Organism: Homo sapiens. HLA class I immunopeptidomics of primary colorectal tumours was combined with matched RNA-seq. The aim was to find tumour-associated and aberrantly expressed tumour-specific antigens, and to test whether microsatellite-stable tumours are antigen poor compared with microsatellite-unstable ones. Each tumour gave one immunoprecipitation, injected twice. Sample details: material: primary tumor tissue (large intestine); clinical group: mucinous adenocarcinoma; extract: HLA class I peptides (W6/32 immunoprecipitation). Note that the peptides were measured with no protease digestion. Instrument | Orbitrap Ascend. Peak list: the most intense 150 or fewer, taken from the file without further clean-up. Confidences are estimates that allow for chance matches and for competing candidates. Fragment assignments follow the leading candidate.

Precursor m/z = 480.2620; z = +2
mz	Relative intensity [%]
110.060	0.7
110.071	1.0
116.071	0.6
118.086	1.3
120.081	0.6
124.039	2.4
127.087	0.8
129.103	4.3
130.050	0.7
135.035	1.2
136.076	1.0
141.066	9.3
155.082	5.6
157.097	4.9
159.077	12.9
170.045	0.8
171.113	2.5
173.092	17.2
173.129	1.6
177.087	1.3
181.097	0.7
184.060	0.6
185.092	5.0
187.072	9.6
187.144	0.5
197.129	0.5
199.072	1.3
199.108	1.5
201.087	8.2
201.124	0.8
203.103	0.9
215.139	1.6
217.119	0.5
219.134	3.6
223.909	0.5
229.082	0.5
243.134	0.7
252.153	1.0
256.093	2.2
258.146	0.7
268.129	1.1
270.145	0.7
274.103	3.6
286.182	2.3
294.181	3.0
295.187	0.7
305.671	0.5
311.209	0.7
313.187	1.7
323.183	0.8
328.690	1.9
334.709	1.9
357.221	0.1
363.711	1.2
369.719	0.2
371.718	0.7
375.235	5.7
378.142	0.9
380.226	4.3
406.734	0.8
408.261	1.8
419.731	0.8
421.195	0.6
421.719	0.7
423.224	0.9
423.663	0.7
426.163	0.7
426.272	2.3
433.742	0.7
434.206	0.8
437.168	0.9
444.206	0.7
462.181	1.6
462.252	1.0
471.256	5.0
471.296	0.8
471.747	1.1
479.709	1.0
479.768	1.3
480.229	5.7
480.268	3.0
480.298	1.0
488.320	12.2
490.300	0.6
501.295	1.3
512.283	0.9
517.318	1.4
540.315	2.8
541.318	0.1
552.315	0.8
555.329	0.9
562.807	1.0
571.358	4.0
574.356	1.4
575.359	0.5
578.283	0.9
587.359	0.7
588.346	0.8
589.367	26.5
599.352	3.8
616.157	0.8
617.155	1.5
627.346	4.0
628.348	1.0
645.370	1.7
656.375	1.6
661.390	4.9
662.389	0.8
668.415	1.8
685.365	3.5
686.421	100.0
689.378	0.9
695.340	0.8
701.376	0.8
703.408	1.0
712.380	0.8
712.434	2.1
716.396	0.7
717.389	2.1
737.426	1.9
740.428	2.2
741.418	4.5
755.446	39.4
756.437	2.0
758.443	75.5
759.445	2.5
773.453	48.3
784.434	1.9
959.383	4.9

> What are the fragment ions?
118.086 is y1 +V, 219.134 is y2 +T, 375.235 is y3 +R, 488.320 is y4 +L, 589.367 is y5 +T, 686.421 is y6 +P, 773.453 is y7 +S, 187.072 is b2 +GE, 274.103 is b3 +S, 421.719 is b8(2+), 201.124 is y2-18, 357.221 is y3-18, 471.296 is y4-17, 571.358 is y5-18, 286.182 is y5-18(2+), 668.415 is y6-18, 334.709 is y6-18(2+), 755.446 is y7-18, 256.093 is b3-18, 159.077 is a2, 471.256 is precursor-18(2+), 471.747 is precursor-17(2+), 157.097 is internal SP-28, 171.113 is internal PT-28, 181.097 is internal PT-18, 185.092 is internal SP, 187.144 is internal TL-28, 197.129 is internal TL-18, 199.108 is internal PT, 215.139 is internal TL

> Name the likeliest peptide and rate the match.
#1 GESPTLRTV (prob. 99%)

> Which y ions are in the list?
y1, y2, y3, y4, y5, y6 and y7.

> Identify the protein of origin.
Semaphorin-6A (SEMA6A, Q9H2E6), residues 202 to 210.

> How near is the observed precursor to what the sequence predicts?
Expected m/z 480.2615; deviation +1.1 ppm.

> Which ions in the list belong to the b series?
b2, b3 and b8.